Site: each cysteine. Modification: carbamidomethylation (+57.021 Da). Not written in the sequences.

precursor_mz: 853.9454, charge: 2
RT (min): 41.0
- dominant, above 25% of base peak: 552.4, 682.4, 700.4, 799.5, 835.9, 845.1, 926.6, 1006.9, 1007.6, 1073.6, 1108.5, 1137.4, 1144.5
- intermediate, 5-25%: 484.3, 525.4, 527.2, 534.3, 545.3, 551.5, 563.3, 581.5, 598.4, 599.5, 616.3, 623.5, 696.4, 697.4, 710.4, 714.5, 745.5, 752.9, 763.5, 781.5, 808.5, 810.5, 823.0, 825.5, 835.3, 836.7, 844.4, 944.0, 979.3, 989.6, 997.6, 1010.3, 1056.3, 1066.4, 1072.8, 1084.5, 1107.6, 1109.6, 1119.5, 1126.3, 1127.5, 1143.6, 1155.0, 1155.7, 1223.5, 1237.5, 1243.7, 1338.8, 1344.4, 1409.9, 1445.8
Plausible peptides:
#1 ALLATETPEASAPGTSGK[+6.0201], high, 99%
Monoisotopic mass: 1705.8830 Da; Share of listed intensity explained: 42%; Bond coverage: 9 of 17; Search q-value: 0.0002; From protein: Ribosomal L1 domain-containing protein 1 (Rsl1d1, Q8BVY0); Species: Mus musculus; Neutral mass: 1705.876 Da
Labelled peaks: y11 (1007.6) | y6 (552.4) | y12 (1108.5) | b7-18 (682.4) | b7 (700.4) | b9 (926.6) | p-18(2+) (845.1) | b12 (1155.7) | y7 (623.5) | y13 (1237.5) | y9 (781.5) | b11 (1084.5) | y6-18 (534.3) | y8 (710.4) | y9-18 (763.5) | y14 (1338.8) | b10 (997.6) | y15 (1409.9) | y11-18 (989.6) | y12 13C (1109.6)

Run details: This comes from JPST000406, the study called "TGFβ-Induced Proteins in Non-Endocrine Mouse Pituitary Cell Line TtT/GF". This sample is of Mus musculus origin. The sample: strain: TtT/GF; material: cultured cells; silac mix: vehicle (light) and TGFβ (heavy); fraction: fraction 4. Enzyme: trypsin. The data come from LTQ Orbitrap. Fragment masses are of low resolution, good to about 0.5 m/z.